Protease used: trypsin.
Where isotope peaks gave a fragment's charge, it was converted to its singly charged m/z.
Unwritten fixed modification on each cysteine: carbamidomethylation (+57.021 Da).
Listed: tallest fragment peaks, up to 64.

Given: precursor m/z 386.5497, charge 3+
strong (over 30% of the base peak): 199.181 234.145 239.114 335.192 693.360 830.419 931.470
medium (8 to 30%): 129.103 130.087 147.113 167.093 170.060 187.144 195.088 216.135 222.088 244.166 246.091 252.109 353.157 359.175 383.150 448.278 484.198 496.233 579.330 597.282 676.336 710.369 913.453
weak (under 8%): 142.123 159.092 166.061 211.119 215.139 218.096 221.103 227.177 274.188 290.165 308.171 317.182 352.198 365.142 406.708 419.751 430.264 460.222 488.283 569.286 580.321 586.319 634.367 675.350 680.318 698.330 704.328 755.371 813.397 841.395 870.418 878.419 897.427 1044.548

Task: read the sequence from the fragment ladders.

The 3+ precursor at m/z 386.5497 corresponds to a neutral mass of 1156.627 Da.

From a start of water plus a proton (19.018), the y ions read from the C-terminal end:
y1 147.113: +128.095 = K
y2 234.145: +87.032 = S
y3 335.192: +101.047 = T
y4 448.278: +113.086 = L/I
y6 693.360: +245.082 = a mass that would fit M + N
y7 830.419: +137.059 = H
y8 931.470: +101.051 = T
y9 1044.548: +113.078 = L/I
Mass difference, last y ion to MH+: 113.09 = L/I

b series | from N-terminus | start H+ (1.007):
b2 227.177: +226.170 = a mass that would fit L/I + L/I
b? 579.330: +352.153 = unidentified residues
b? 710.369: +131.039 = M

Between the cleavages of b 579.330 and y 693.360, by the precursor mass: 114.05 = N

The matched peptide is LITHNMLTSK, calculated mass 1156.627 Da. The steps do not tell L from I, so the letters chosen there are not shown by the ladders.

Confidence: 0.99
Peak annotations: 129.103 y1-18 | 130.087 y1-17 | 147.113 y1 | 159.092 y3-18(2+) | 187.144 int(IT-28) | 199.181 a2 | 211.119 int(TH-28) | 215.139 int(IT) | 216.135 y2-18 | 218.096 int(NM-28) | 221.103 int(TH-18) | 227.177 b2 | 234.145 y2 | 239.114 int(TH) | 246.091 int(NM) | 252.109 int(HN) | 290.165 b5(2+) | 317.182 y3-18 | 335.192 y3 | 352.198 int(ITH) | 353.157 int(THN) | 359.175 int(NML) | 383.150 int(HNM) | 406.708 y7-18(2+) | 430.264 y4-18 | 448.278 y4 | 460.222 int(NMLT) | 484.198 int(THNM) | 496.233 int(HNML) | 579.330 b5 | 675.350 y6-18 | 676.336 y6-17 | 693.360 y6 | 710.369 b6 | 813.397 y7-17 | 830.419 y7 | 913.453 y8-18 | 931.470 y8 | 1044.548 y9